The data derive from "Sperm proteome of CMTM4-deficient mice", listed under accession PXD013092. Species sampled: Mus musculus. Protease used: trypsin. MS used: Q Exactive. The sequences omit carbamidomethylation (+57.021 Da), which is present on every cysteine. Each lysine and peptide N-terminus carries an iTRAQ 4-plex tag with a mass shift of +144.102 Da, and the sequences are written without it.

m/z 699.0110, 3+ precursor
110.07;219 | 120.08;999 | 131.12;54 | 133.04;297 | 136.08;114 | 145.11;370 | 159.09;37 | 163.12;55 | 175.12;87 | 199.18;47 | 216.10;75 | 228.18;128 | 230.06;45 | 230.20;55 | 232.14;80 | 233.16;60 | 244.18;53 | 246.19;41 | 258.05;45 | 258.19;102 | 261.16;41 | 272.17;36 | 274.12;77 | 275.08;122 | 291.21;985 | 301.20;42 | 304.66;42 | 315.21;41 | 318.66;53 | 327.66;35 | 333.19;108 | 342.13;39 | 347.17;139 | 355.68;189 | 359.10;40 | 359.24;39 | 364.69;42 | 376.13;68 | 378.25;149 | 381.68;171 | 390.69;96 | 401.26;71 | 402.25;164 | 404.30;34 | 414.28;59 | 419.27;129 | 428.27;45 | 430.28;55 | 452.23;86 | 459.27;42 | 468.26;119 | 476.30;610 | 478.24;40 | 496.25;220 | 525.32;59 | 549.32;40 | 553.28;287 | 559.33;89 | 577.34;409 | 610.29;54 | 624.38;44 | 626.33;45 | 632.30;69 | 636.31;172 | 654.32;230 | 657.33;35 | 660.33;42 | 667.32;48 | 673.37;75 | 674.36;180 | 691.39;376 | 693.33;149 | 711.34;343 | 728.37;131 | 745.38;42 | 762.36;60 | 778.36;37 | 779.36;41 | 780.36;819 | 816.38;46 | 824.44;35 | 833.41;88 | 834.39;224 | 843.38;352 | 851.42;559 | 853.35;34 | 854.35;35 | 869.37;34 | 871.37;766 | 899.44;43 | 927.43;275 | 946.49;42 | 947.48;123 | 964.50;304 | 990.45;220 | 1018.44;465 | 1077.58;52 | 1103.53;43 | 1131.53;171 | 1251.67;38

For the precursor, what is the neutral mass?
The value is 2094.011 Da, the product of (m/z − 1.00728) and 3.

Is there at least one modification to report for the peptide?
No.

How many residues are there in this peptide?
Its length is 16 residues.

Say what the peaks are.
imm(F) = 120.08 | y1+ = 291.21 | b7+ = 871.37 | y3+ = 476.30 | y6+ = 851.42 | b8+ = 1018.44 | y4+ = 577.34 | y5+ = 691.39 | whole tag = 145.11 | a7+ = 843.38 | b6+ = 711.34 | y7+ = 964.50 | imm(C(cam)) = 133.04 | b4+ = 553.28 | b5+ = 654.32 | y6-NH3+ = 834.39 | a8+ = 990.45 | b3+ = 496.25 | y5-NH3+ = 674.36 | b5-H2O+ = 636.31 | b9+ = 1131.53 | y2-NH3+ = 402.25 | prec-NH3+++ = 693.33 | y2+ = 419.27 | y7-NH3+ = 947.48 | CN internal = 275.08 | a3+ = 468.26 | imm(Y) = 136.08 | b2+ = 333.19 | y4-H2O+ = 559.33 | y6-H2O+ = 833.41 | b1+ = 232.14 | LC internal = 274.12 | NT internal = 216.10 | y5-H2O+ = 673.37 | y2-H2O+ = 401.26 | CNT internal = 376.13 | FL-CO internal = 233.16 | y8+ = 1077.58 | a5+ = 626.33 | a9+ = 1103.53 | y7-H2O+ = 946.49 | y3-NH3+ = 459.27 | FL internal = 261.16 | b3-H2O+ = 478.24

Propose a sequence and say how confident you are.
STYGTGCFLLCNTGQK 0.99

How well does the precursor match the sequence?
That is an error of -0.3 ppm, since the calculated m/z is 699.0112.

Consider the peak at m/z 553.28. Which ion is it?
Ion b4+ is the peak at m/z 553.28: the first 4 residues (STYG), charge 1+.